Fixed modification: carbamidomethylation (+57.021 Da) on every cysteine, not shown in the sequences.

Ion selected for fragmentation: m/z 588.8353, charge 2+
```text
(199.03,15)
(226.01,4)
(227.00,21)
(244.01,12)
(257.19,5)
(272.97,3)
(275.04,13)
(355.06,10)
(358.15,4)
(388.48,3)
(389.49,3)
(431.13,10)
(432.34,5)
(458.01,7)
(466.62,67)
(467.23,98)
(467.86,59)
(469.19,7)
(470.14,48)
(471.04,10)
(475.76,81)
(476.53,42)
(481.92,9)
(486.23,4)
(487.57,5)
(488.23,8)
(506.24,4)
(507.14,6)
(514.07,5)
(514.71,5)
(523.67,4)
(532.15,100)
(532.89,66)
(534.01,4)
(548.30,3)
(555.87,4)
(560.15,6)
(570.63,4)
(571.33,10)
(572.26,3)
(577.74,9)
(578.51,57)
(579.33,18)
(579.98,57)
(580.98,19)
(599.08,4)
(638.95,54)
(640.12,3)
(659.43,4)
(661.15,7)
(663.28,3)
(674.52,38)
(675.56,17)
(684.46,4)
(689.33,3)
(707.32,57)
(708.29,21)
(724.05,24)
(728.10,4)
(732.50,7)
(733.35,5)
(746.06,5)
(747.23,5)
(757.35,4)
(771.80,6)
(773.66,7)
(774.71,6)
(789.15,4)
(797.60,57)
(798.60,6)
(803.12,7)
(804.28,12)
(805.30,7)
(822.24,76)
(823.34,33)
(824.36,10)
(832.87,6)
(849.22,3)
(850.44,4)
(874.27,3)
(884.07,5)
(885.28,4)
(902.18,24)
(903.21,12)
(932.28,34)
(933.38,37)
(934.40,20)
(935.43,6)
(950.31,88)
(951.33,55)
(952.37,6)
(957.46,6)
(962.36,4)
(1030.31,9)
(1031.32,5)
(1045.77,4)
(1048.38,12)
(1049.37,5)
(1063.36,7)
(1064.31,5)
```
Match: ILQDEFGVKK 99%
Modified residues: none; Mass error: +0.9 ppm; Intensity explained: 43%; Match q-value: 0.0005; Measured neutral mass: 1175.656 Da; Residues whose order the peaks leave open: G7-V8
Fragment assignments: a2 (199.03), b2 (227.00), y2 (275.04), b3 (355.06), y4 (431.13), b4 (470.14), b4 iso1 (471.04), y8(2+) (475.76), y9(2+) (532.15), precursor-H2O(2+) (579.98), b5 (599.08), y6-H2O (689.33), y6 (707.32), y6 iso1 (708.29), y7-H2O (804.28), y7 (822.24), y7 iso1 (823.34), a8 (874.27), b8 (902.18), b8 iso1 (903.21), y8 (950.31), y8 iso1 (951.33), b9 (1030.31), b9 iso1 (1031.32), y9 (1063.36), y9 iso1 (1064.31)

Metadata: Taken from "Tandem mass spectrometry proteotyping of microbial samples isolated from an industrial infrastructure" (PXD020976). Proteolysis was carried out with trypsin. Instrument = LTQ Orbitrap. Fragment masses are of low resolution, good to about 0.5 m/z.